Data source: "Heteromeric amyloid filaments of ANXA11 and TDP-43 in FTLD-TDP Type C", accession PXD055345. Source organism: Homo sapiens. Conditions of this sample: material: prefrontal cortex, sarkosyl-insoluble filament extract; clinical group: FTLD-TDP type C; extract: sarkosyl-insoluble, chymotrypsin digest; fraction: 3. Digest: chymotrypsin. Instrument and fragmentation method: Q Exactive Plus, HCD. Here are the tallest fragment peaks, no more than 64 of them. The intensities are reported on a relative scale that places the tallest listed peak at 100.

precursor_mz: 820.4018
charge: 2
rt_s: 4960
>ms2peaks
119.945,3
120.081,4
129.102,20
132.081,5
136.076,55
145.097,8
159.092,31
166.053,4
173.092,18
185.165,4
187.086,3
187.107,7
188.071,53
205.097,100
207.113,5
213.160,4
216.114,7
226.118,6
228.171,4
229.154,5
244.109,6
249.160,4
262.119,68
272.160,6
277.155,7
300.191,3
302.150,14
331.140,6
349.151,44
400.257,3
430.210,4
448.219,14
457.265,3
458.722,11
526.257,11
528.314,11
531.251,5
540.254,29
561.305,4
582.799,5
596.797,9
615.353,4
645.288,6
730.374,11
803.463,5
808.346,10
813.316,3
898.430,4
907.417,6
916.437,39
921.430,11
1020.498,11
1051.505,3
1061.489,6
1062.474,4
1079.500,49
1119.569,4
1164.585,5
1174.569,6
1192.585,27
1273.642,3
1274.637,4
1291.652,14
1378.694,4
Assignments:
205.097 y1
262.119 y2
349.151 y3
448.219 y4
561.305 y5
173.092 b2
272.160 b3
400.257 b4
528.314 b5
730.374 b7
916.437 b9
458.722 b9++
1079.500 b10
540.254 b10++
1192.585 b11
596.797 b11++
1291.652 b12
1378.694 b13
187.086 y1-H2O
244.109 y2-H2O
331.140 y3-H2O
430.210 y4-H2O
898.430 b9-H2O
1061.489 b10-H2O
1062.474 b10-NH3
531.251 b10-H2O++
1174.569 b11-H2O
1273.642 b12-H2O
1274.637 b12-NH3
145.097 a2
1051.505 a10
1164.585 a11
185.165 LV-CO internal
187.107 VS internal
213.160 LV internal
228.171 VK internal
249.160 YL-CO internal
277.155 YL internal
300.191 LVS internal
136.076 imm Y
159.092 imm W
Suggested sequence: TAVKQSDGEYLVSGW 99%
PTMs: none
Molecular formula: C73H110N18O25
Theoretical neutral mass: 1638.7890 Da
Error: +0.1 ppm
Share of listed intensity explained: 76%
Bond coverage: 11 of 14
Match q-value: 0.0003
Protein's organism: Homo sapiens
Neutral mass: 1638.789 Da
Order not fixed by the main ion series: T1-A2, S6-D7, G8-E9